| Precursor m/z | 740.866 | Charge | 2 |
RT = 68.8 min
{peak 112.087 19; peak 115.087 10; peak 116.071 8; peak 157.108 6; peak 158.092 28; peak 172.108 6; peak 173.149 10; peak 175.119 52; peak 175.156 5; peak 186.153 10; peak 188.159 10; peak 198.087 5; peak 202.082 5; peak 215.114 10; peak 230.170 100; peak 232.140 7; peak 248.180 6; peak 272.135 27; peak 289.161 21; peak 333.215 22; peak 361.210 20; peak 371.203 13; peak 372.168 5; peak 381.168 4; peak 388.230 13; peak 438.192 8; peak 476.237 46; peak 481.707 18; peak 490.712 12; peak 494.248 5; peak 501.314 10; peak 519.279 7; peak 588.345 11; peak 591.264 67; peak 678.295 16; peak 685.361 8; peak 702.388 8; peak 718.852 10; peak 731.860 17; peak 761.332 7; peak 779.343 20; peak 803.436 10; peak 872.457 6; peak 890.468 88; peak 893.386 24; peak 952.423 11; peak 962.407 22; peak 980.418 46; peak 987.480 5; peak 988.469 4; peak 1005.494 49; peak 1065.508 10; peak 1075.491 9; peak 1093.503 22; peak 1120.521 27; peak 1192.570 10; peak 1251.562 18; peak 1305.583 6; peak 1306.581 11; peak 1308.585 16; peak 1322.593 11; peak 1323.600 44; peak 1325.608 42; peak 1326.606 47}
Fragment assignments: y1 +R 175.119 | y2 +G 232.140 | y3 +G 289.161 | y4 +V 388.230 | y5 +L 501.314 | y6 +S 588.345 | y7 +N 702.388 | y8 +T 803.436 | y9 +S 890.468 | y10 +D 1005.494 | y11 +D 1120.521 | b1 +(tmt)-M 361.210 | b2 +D 476.237 | b3 +D 591.264 | b4 +S 678.295 | b5 +T 779.343 | b6 +N 893.386 | b7 +S 980.418 | b8 +L 1093.503 | b9 +V 1192.570 | y1-H2O 157.108 | y1-NH3 158.092 | y2-NH3 215.114 | y3-NH3 272.135 | y4-NH3 371.203 | y7-NH3 685.361 | y9-H2O 872.457 | y10-H2O 987.480 | y10-NH3 988.469 | y10-H2O^2+ 494.248 | b5-H2O 761.332 | b7-H2O 962.407 | b8-H2O 1075.491 | a1 333.215 | a7 952.423 | a8 1065.508 | precursor-H2O^2+ 731.860 | internal NS 202.082 | imm. R-NH3 112.087 | intact tag 230.170
Possible identities:
1) (tmt)-MDDSTNSLVGGR - almost certain, 99%
Elemental formula: C56[13C]4H102N17[15N]O23S; Matched intensity: 73%; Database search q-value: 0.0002; Source protein: Starch-binding domain-containing protein 1 (Stbd1, Q8C7E7); Location: 217-228

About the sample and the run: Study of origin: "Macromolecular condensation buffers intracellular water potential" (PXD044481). The sample material stems from Mus musculus. Conditions of this sample: material: primary lung fibroblasts; tmt channels: control, hypoosmotic, hyperosmotic, low temperature, high temperature (duplicates) mixed in one run. Cleavage enzyme: trypsin. Acquisition details: instrument Q Exactive, fragmentation HCD.